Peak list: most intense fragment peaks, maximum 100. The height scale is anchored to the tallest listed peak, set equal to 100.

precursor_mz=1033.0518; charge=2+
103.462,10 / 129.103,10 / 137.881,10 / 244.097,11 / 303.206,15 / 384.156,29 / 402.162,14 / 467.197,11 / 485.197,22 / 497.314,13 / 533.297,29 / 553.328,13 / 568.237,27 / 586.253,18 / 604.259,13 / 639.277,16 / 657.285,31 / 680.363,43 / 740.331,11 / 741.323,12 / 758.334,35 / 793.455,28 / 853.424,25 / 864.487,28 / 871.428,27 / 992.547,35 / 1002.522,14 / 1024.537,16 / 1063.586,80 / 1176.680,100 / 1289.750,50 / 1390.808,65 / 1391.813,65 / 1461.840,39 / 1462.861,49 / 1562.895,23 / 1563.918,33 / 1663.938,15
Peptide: AGDGTTTATILAQAIFTEGVK
Assignment confidence: confident
PTMs: none; Chemical formula: C90H149N23O32; Precursor mass error: +7.3 ppm; Bond coverage: 14 of 20; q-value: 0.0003; Protein: Chaperonin GroEL (groL, A0A4V0YRB5); Location: 85-105; Observed mass: 2064.089 Da; Order taken from the database: A1-D3, G4-T5, T17-E18, G19-K21
Explained peaks: y3 +GVK at 303.206, y5 +TE at 533.297, y6 +F at 680.363, y7 +I at 793.455, y8 +A at 864.487, y9 +Q at 992.547, y10 +A at 1063.586, y11 +L at 1176.680, y12 +I at 1289.750, y13 +T at 1390.808, y14 +A at 1461.840, y15 +T at 1562.895, y16 +T at 1663.938, b3 +AGD at 244.097, b5 +GT at 402.162, b7 +TT at 604.259, b11 at 1002.522, y1-18 at 129.103, b5-18 at 384.156, b6-18 at 485.197, b7-18 at 586.253, b8-18 at 657.285, b9-18 at 758.334, b10-18 at 871.428, precursor-17^2 at 1024.537, y13+i at 1391.813

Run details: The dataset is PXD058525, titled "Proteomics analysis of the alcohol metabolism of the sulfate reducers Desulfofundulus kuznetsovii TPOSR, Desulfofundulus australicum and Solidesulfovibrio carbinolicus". The sample: material: cells; genotype: wild type; treatment: electron donor: ethanol; dose: 20 mM; medium: sulfate basal medium with cobalt and vitamin B12; time: mid-exponential phase. The peptides come from proteins digested with trypsin. Fragmentation: HCD; instrument: Orbitrap Exploris 480.